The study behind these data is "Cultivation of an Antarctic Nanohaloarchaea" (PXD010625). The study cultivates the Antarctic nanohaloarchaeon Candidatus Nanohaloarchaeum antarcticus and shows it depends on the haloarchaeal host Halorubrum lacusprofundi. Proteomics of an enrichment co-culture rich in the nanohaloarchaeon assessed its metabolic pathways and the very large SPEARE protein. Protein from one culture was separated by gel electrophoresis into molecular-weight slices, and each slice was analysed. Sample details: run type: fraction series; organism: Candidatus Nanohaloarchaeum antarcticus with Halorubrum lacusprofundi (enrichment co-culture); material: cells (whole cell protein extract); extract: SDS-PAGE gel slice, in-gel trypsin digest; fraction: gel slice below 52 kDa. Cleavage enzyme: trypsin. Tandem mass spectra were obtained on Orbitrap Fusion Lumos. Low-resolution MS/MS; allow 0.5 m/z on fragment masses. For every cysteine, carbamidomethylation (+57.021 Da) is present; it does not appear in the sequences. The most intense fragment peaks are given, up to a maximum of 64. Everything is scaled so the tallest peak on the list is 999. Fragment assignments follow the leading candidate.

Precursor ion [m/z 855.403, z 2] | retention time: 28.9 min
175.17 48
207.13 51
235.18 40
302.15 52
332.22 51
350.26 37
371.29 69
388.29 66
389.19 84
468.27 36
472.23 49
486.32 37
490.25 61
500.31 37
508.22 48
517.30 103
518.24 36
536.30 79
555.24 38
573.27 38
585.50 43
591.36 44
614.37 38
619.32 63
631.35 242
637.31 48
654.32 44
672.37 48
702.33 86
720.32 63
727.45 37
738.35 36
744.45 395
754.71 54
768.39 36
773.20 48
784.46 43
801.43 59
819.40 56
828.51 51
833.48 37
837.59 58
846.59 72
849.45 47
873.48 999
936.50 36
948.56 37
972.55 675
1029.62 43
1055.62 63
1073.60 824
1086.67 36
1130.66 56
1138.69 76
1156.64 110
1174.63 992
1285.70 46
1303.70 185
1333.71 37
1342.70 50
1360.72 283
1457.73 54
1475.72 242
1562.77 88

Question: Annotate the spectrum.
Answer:
| m/z | ion |
|---|---|
| 175.17 | y1 +R |
| 388.29 | y3 +NV |
| 517.30 | y4 +E |
| 631.35 | y5 +N |
| 744.45 | y6 +L |
| 873.48 | y7 +E |
| 972.55 | y8 +V |
| 1073.60 | y9 +T |
| 1174.63 | y10 +T |
| 1303.70 | y11 +E |
| 1360.72 | y12 +G |
| 1475.72 | y13 +D |
| 1562.77 | y14 +S |
| 235.18 | b2 +FS |
| 350.26 | b3 +D |
| 536.30 | b5 +GE |
| 637.31 | b6 +T |
| 738.35 | b7 +T |
| 371.29 | y3-NH3 |
| 500.31 | y4-NH3 |
| 614.37 | y5-NH3 |
| 727.45 | y6-NH3 |
| 1055.62 | y9-H2O |
| 1156.64 | y10-H2O |
| 1285.70 | y11-H2O |
| 1342.70 | y12-H2O |
| 1457.73 | y13-H2O |
| 332.22 | b3-H2O |
| 389.19 | b4-H2O |
| 619.32 | b6-H2O |
| 720.32 | b7-H2O |
| 819.40 | b8-H2O |
| 948.56 | b9-H2O |
| 207.13 | a2 |
| 508.22 | a5 |
| 846.59 | p-H2O^2+ |

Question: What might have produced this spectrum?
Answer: FSDGETTVELNENVR (very high)

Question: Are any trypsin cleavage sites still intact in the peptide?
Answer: No, none.

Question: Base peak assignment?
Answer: For m/z 873.48, the assignment is y7: the last 7 residues (ELNENVR), charge 1+.

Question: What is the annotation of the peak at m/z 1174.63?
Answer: m/z 1174.63, ion y10, the last 10 residues (TTVELNENVR), charge 1+.